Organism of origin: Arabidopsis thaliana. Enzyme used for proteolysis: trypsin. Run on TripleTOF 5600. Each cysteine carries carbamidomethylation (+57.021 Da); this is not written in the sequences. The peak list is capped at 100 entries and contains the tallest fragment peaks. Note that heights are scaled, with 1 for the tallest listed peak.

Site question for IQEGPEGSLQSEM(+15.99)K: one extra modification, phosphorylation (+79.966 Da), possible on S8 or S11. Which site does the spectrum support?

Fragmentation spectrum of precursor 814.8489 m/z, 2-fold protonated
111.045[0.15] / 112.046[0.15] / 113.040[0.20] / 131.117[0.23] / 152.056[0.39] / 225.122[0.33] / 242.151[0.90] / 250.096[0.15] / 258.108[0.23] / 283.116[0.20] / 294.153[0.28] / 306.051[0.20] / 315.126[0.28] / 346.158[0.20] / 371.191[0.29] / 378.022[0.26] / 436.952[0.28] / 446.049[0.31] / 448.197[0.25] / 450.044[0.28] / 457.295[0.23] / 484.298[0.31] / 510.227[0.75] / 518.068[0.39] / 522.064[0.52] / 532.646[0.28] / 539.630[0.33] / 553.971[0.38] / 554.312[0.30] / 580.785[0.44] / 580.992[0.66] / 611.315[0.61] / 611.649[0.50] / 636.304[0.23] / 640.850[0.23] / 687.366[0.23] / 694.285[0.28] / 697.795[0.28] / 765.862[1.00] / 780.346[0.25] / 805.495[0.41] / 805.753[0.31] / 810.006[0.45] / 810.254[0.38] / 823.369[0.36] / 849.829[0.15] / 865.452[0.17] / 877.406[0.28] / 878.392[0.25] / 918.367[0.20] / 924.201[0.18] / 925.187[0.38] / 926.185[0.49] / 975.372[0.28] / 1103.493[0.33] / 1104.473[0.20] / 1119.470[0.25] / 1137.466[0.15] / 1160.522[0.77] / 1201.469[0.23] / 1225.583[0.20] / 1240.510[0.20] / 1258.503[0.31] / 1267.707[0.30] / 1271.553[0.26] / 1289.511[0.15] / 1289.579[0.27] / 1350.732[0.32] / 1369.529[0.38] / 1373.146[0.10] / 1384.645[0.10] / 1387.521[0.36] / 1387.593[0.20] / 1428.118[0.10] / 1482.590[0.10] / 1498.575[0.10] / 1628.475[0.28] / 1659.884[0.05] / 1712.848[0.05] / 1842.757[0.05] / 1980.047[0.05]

Looking at y4 at 510.227 and b10 at 1119.470, the match is with S8, not with S11. The site is S8, and the peptide is written IQEGPEGS(+79.97)LQSEM(+15.99)K.

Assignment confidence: 85%
Other possibilities: IQEGPEGSLQS(+79.97)EM(+15.99)K (confidence 10%)
Ion assignments, assuming the first:
| m/z | ion |
|---|---|
| 294.153 | y2 |
| 510.227 | y4 |
| 918.367 | y7 |
| 975.372 | y8 |
| 1201.469 | y10 |
| 1258.503 | y11 |
| 1387.521 | y12 |
| 694.285 | y12^2 |
| 242.151 | b2 |
| 371.191 | b3 |
| 1119.470 | b10 |
| 1482.590 | b13 |
| 687.366 | y6-CH4SO |
| 877.406 | y8-H3PO4 |
| 1103.493 | y10-H3PO4 |
| 1160.522 | y11-H3PO4 |
| 1240.510 | y11-H2O |
| 1289.579 | y12-H3PO4 |
| 1369.529 | y12-H2O |
| 1498.575 | y13-NH3 |
| 225.122 | b2-NH3 |
| 636.304 | b6-H2O |
| 780.346 | b8-H3PO4 |
| 765.862 | parent-H3PO4^2 |